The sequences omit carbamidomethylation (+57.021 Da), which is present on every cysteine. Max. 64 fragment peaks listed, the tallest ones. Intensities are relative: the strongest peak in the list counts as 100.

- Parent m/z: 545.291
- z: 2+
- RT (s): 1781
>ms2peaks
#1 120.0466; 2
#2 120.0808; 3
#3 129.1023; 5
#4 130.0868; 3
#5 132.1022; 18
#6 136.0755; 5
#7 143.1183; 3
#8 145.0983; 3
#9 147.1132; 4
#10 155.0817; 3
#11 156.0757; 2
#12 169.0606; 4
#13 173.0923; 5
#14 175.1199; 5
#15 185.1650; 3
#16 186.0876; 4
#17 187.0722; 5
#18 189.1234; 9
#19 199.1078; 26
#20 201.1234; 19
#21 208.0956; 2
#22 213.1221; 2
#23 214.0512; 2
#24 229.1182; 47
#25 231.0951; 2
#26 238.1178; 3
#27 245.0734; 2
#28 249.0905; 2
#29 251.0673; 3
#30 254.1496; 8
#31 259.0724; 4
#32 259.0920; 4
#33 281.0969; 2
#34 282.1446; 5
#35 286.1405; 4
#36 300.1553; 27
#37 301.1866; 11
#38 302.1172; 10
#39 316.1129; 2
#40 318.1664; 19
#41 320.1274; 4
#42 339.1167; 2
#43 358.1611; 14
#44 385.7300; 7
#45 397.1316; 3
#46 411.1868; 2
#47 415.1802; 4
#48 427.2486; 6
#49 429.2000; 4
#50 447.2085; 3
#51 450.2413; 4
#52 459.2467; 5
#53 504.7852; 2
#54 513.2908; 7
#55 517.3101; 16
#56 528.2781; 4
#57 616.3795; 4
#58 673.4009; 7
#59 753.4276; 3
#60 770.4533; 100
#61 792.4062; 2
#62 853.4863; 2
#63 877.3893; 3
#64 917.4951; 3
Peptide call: ATM[Oxidation]PGVGATLR
Certainty: 0.99
Modified residues: oxidation on M3
Chemical formula: C45H80N14O15S
Monoisotopic mass: 1088.5648 Da
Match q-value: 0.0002
Source protein: DNA, SC005 (AO090005000254, Q2USX2)
Species: Aspergillus oryzae
Labelled peaks: a2 (145.0983), b2-H2O (155.0817), b2 (173.0923), y1 (175.1199), PGV internal (254.1496), b3-H2O (302.1172), b3 (320.1274), y8++ (385.7300), y9-CH4SO++ (427.2486), y9-H2O++ (450.2413), y9++ (459.2467), precursor-CH4SO++ (513.2908), y5 (517.3101), y6 (616.3795), y7 (673.4009), y8-NH3 (753.4276), y8 (770.4533), y9-CH4SO (853.4863), y9 (917.4951)

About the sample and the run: The study covers Lathyrus oleraceus and Aspergillus oryzae RIB40. Digest: trypsin. The measurements were made on Orbitrap Exploris 480.